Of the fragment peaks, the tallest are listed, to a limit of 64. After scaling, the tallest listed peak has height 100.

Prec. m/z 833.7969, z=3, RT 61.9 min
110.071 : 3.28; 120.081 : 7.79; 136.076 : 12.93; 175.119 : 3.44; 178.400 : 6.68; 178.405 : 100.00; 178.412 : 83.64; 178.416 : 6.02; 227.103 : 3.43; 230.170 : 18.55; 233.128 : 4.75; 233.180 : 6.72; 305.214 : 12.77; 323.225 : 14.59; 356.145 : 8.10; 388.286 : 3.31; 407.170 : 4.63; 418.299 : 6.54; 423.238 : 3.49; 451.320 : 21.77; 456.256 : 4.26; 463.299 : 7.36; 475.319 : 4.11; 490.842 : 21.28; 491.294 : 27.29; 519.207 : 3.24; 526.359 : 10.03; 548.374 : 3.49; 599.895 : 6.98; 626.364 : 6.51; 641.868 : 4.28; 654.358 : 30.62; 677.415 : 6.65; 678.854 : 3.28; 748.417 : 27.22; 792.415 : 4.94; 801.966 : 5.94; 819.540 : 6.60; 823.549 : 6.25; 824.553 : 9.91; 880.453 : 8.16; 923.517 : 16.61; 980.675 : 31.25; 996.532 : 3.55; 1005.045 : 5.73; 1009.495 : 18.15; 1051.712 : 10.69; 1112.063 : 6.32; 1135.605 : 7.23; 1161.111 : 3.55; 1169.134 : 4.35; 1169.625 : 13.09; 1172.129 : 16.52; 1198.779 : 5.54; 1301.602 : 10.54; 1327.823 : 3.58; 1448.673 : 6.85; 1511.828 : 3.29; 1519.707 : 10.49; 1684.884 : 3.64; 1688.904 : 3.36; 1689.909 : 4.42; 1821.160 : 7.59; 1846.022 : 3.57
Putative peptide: [+304.2071]-WYPEEYEFAPK[+304.2071]K[+304.2071] - 99%
Molecular formula: C102[13C]21H178N18[15N]6O30
Precursor mass error: +0.9 ppm
Intensity explained: 42%
Protein: Oligoribonuclease, mitochondrial (REXO2, Q9Y3B8)
Location: 179-190
Species: Homo sapiens
Residues whose order the peaks leave open: P3-E4, P10-K11
Peak labels:
mz,ion
451.320,y1 +K[+304.2071]
980.675,y3 +PK[+304.2071]
490.842,y3++
1051.712,y4 +A
526.359,y4++
1198.779,y5 +F
599.895,y5++
1327.823,y6 +E
1846.022,y10
923.517,y10++
1005.045,y11++ +Y
491.294,b1 +[+304.2071]-W
654.358,b2 +Y
880.453,b4 +PE
1009.495,b5 +E
1301.602,b7 +YE
1448.673,b8 +F
1519.707,b9 +A
996.532,y11-NH3++
463.299,a1
626.364,a2
356.145,internal PEE
519.207,internal YPEE
120.081,immonium F
136.076,immonium Y
305.214,cleaved tag

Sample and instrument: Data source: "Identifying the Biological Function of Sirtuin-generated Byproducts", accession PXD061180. Sample origin: Homo sapiens. Sample conditions: strain: HCT116; material: cell lysate; extract: soluble fraction after 48-58 °C heat gradient; multiplexed treatments: water control, O-acetyl-ADP-ribose, ADP-ribose, nicotinamide, NAD, AMP (1 mM each). The sample was digested using trypsin. The spectra come from Orbitrap Fusion Lumos, and fragmentation was by HCD.